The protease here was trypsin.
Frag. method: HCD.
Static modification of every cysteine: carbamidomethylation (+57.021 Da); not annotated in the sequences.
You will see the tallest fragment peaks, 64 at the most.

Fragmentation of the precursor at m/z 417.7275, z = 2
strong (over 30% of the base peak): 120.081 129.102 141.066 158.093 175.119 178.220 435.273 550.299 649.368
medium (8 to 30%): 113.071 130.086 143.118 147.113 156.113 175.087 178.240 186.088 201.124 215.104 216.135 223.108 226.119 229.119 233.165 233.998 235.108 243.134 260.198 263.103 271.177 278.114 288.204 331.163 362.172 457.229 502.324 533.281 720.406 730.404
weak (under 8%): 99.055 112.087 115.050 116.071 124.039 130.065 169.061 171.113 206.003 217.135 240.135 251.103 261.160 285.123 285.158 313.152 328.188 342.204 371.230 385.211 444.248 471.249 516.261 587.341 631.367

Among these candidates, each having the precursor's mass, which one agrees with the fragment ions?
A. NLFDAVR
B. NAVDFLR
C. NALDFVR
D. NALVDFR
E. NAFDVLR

B, that is, NAVDFLR.

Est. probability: 0.99
Assigned peaks:
ion	m/z
immonium R-NH3	112.087
immonium F	120.081
internal AV-CO	143.118
a2+	158.093
b2-NH3+	169.061
internal AV	171.113
y1+	175.119
b2+	186.088
internal VD	215.104
internal FL-CO	233.165
internal DF-CO	235.108
internal FL	261.160
internal DF	263.103
y2-NH3+	271.177
b3+	285.158
y2+	288.204
internal VDF	362.172
y3+	435.273
y4+	550.299
y5+	649.368
y6+	720.406